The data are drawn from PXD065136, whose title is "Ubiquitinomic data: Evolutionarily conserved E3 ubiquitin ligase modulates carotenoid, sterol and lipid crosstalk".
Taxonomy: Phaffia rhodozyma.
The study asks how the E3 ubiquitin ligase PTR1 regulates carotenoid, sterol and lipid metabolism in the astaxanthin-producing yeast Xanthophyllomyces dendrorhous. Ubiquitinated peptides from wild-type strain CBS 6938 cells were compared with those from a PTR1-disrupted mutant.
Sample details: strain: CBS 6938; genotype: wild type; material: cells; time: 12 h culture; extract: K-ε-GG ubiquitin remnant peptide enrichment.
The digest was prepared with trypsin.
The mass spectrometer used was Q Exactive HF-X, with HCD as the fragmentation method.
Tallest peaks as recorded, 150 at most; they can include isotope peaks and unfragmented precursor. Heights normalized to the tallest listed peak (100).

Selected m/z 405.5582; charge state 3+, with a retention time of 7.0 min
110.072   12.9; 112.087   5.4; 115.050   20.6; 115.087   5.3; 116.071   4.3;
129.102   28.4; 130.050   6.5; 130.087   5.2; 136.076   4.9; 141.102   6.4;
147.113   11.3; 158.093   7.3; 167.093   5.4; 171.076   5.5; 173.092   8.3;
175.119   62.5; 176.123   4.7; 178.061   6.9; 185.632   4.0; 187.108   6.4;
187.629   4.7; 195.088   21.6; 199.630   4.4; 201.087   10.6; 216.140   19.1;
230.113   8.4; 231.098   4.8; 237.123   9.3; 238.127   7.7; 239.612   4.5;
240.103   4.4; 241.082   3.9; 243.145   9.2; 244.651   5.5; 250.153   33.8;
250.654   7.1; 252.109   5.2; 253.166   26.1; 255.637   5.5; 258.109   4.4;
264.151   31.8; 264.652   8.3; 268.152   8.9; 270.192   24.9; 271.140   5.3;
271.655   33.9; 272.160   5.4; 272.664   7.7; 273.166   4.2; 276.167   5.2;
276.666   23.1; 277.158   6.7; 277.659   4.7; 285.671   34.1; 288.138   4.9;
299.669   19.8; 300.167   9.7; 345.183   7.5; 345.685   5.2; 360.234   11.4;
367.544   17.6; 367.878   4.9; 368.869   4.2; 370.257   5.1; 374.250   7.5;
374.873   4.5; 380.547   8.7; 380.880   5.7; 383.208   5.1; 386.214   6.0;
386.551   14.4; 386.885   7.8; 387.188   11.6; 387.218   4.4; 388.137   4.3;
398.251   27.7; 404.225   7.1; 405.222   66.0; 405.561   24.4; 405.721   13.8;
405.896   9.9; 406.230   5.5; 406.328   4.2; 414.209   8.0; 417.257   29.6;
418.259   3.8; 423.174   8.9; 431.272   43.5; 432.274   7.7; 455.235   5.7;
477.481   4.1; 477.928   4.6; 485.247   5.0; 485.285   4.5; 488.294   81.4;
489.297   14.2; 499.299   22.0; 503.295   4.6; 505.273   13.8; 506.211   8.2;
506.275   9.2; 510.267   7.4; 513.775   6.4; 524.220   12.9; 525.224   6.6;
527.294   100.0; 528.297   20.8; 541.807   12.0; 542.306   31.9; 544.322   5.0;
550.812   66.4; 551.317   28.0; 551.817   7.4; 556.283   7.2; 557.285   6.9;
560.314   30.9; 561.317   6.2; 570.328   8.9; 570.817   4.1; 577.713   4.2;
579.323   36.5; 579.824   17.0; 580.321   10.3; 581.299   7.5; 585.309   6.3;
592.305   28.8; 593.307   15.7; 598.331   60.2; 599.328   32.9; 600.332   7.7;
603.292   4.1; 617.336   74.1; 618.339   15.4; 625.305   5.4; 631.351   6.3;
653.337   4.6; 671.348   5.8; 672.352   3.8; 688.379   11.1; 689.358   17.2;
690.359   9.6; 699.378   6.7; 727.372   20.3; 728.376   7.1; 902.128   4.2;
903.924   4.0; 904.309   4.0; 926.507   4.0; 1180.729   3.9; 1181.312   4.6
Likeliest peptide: LRQEAEAK(gg)R
How sure: almost certain, 99%
Molecular formula: C49H87N19O17; Mass error: +0.0 ppm; Backbone bonds with an ion: 7 of 8; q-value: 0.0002; Source protein: Vacuolar transporter chaperone complex subunit 4 (A0A0F7SEC0); Organism: Phaffia rhodozyma; Neutral mass: 1213.653 Da; Stretches of unproven order: L1-R2
Assigned peaks:
  112.087 imm(R-NH3)
  158.093 y1-NH3
  175.119 y1
  176.123 y1 13C
  199.630 b3++
  244.651 y3++
  253.166 b2-NH3
  255.637 b4-NH3++
  264.151 b4++
  264.652 b4++ 13C
  270.192 b2
  299.669 b5++
  370.257 a3
  398.251 b3
  405.561 parent+++
  405.896 parent+++ 13C
  406.230 parent+++ 13C2
  414.209 internal-RQE
  417.257 y2
  418.259 y2 13C
  485.247 internal-RQEA
  488.294 y3
  489.297 y3 13C
  499.299 a4
  510.267 b4-NH3
  527.294 b4
  528.297 b4 13C
  581.299 b5-NH3
  598.331 b5
  599.328 y4-H2O
  600.332 y4-H2O 13C
  617.336 y4
  618.339 y4 13C
  671.348 y5-NH3
  672.352 y5-NH3 13C
  688.379 y5
  699.378 a6
  727.372 b6
  728.376 b6 13C